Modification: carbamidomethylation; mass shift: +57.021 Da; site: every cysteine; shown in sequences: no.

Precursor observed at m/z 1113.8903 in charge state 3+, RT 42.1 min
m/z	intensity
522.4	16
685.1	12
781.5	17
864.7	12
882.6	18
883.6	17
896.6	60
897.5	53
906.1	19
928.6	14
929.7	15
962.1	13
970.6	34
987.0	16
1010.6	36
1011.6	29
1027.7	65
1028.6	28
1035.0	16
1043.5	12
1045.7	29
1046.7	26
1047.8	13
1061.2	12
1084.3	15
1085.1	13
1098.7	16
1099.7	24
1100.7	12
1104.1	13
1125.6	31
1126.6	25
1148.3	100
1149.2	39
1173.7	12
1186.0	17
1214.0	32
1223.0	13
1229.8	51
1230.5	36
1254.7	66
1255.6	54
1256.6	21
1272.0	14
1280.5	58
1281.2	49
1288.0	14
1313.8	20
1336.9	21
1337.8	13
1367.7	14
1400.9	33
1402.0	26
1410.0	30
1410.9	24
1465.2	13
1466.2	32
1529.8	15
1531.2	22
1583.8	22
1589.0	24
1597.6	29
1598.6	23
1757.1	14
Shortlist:
1) IVNLDLLTYAGNLENLTDIEDNPNYEFVK | 99%
Precursor mass error: -2.0 ppm
Share of listed intensity explained: 59%
Bond coverage: 16 of 28
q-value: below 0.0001
Stretches of unproven order: I1-L6, A10-G11, N12-L13, N15-L16, P23-Y25, E26-V28
Ions assigned: 522.4 = y4; 896.6 = y7; 1010.6 = y8; 1125.6 = y9; 1254.7 = y10; 1367.7 = y11; 1583.8 = y13; 906.1 = y15^2; 970.6 = y16^2; 1084.3 = y18^2; 1148.3 = y20^2; 1229.8 = y21^2; 1280.5 = y22^2; 1336.9 = y23^2; 882.6 = b8; 1045.7 = b9; 1173.7 = b11; 1529.8 = b14; 1757.1 = b16; 929.7 = b17^2; 987.0 = b18^2; 1043.5 = b19^2; 1223.0 = b22^2; 1410.0 = b25^2; 1597.6 = b28^2; 864.7 = b8-H2O; 1098.7 = b10-H2O; 1099.7 = b10-NH3; 1214.0 = b22-H2O^2; 781.5 = b7 or y6-H2O; 1400.9 = b13 or b25-H2O^2; 1011.6 = y8 13C; 1100.7 = b10-NH3 13C; 1126.6 = y9 13C; 1255.6 = y10 13C

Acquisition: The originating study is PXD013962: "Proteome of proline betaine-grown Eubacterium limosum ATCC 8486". The sample under study is from Eubacterium limosum. Sample details: strain: ATCC 8486; material: cells; medium: defined medium with 50 mM proline betaine; treatment: growth substrate proline betaine. Digestion enzyme: trypsin. Data acquired on Orbitrap Fusion. The fragment scans are low resolution (about ±0.5 m/z).